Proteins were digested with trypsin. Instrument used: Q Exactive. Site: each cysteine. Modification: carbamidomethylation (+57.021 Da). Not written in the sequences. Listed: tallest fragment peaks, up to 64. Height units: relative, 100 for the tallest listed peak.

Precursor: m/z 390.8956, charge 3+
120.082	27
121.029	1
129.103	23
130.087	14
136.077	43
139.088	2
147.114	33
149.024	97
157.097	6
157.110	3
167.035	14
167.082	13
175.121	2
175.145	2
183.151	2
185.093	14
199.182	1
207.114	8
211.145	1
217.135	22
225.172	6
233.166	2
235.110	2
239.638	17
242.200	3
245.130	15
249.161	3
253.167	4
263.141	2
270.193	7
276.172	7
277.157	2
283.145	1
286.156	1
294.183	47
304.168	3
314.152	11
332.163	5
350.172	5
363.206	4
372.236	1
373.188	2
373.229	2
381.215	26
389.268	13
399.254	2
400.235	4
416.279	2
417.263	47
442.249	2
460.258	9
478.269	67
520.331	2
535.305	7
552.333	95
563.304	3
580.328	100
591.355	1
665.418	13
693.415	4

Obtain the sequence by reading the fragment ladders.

The 3+ precursor at m/z 390.8956 corresponds to a neutral mass of 1169.665 Da.

y ions in order from the C-terminus, measured from water plus a proton (19.018):
y1 147.114: +128.096 = K
y2 294.183: +147.069 = F
y3 381.215: +87.032 = S
y4 478.269: +97.054 = P
y5 591.355: +113.086 = L/I
What remains between the final y ion and the whole peptide (MH+)? 579.32 = unidentified residues

From the N-terminus, the b series, with one proton (1.007) as its origin:
b2 270.193: +269.186 = possibly L/I + R
b3 417.263: +147.070 = F
b4 580.328: +163.065 = Y
b5 693.415: +113.087 = L/I

Result: [gap 269.186]FYLPSFK, incomplete where a mass is shown. Mass does not tell L from I, so L stands for either.

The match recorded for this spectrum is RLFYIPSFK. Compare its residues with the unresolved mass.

The gap of 269.186 is RL, calculated 269.185.
Its calculated mass is 1169.660 Da, and the precursor gives 1169.665.

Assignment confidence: confident
Annotation: imm F (120.082), y1-H2O (129.103), y1-NH3 (130.087), imm Y (136.077), y1 (147.114), internal-PS-CO (157.097), internal-PS-H2O (167.082), internal-IP-CO (183.151), internal-PS (185.093), internal-SF-CO (207.114), internal-IP (211.145), internal-SF (235.110), y4 2+ (239.638), a2 (242.200), b2-NH3 (253.167), b2 (270.193), y2-H2O (276.172), y2-NH3 (277.157), y2 (294.183), internal-PSF-H2O (314.152), internal-PSF (332.163), y3-H2O (363.206), y3 (381.215), a3 (389.268), b3-H2O (399.254), b3-NH3 (400.235), b3 (417.263), y4-H2O (460.258), y4 (478.269), a4 (552.333), b4-NH3 (563.304), b4 (580.328), y5 (591.355), a5 (665.418), b5 (693.415)